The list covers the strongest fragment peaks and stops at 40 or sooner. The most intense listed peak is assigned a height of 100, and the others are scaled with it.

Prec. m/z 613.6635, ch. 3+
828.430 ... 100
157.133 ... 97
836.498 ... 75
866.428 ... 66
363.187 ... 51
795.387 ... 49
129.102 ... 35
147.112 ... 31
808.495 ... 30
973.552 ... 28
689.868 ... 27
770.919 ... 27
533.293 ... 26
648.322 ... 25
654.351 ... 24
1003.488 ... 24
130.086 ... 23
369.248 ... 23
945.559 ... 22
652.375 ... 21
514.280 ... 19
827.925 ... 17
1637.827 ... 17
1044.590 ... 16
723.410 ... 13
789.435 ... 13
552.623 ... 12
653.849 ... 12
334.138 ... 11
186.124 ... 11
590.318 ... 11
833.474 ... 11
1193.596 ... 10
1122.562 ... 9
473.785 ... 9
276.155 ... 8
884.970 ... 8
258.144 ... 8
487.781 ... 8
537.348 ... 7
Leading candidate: ALN[Deamidated]GRPLLHAFDAVSEK (90%)
Mods: deamidation on N3; Molecular formula: C82H131N23O25; Calculated mass: 1837.9686 Da; Intensity explained: 65%; Source protein: Enoyl reductase (ER) domain-containing protein (SMACR_06438, A0A8S8ZKD0); Taxon: Sordaria macrospora; Measured neutral mass: 1837.969 Da; Stretches of unproven order: A1-L2, N3-L7, A13-V14
Peak annotations: y1 (147.112) | y2 (276.155) | y3 (363.187) | y5 (533.293) | y6 (648.322) | y7 (795.387) | y8 (866.428) | y9 (1003.488) | y15++ (827.925) | b7 (723.410) | b8 (836.498) | b9 (973.552) | b10 (1044.590) | b12++ (653.849) | y1-H2O (129.102) | y1-NH3 (130.086) | y2-H2O (258.144) | y15-NH3 (1637.827) | b10-NH3++ (514.280) | a2 (157.133) | a9 (945.559) | internal AFD (334.138)

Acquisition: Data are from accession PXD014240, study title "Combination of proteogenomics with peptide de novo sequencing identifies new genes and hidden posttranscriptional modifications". Source organism: Sordaria macrospora. Sample details: strain: R19027 (wild type); genotype: wild type; genome: PRJNA391581; material: mycelium; time: 7 days; medium: BMM liquid medium; method: trypsin digestion, pH 8. The enzyme used for digestion was trypsin.